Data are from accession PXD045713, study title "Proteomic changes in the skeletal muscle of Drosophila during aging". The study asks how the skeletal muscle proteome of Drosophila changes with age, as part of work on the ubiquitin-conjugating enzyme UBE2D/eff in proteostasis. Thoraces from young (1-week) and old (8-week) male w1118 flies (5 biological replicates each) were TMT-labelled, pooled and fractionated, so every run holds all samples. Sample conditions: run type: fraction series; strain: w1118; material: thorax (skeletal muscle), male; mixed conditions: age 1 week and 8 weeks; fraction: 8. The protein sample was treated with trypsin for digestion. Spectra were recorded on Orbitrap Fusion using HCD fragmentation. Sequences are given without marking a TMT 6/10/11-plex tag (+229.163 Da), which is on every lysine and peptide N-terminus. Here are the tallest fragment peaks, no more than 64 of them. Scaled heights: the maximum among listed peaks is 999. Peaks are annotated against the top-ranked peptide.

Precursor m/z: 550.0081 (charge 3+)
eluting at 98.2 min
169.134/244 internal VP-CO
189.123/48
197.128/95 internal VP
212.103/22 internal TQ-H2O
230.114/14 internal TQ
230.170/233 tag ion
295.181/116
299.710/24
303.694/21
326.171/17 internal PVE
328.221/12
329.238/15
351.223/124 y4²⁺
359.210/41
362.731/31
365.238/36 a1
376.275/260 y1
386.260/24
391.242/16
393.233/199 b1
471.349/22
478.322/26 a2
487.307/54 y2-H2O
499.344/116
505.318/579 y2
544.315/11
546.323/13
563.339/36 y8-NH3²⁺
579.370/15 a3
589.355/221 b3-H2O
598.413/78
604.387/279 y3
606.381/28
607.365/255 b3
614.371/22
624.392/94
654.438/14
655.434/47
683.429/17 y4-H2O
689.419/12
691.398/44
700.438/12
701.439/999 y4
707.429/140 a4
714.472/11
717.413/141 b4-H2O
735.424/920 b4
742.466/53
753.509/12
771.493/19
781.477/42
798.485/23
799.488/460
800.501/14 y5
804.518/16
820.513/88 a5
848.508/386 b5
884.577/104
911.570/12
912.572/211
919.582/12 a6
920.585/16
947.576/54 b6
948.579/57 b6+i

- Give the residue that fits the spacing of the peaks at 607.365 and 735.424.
  The difference is 128.059, which corresponds to glutamine (Q), residue mass 128.059.

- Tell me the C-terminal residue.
  K (lysine).

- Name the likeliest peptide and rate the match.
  {"YLTQLVPVEK": "almost certain"}

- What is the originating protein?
  RE10231p (Dmel\CG4658, Q9VL57), residues 71 to 80.

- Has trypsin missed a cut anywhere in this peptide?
  No missed sites.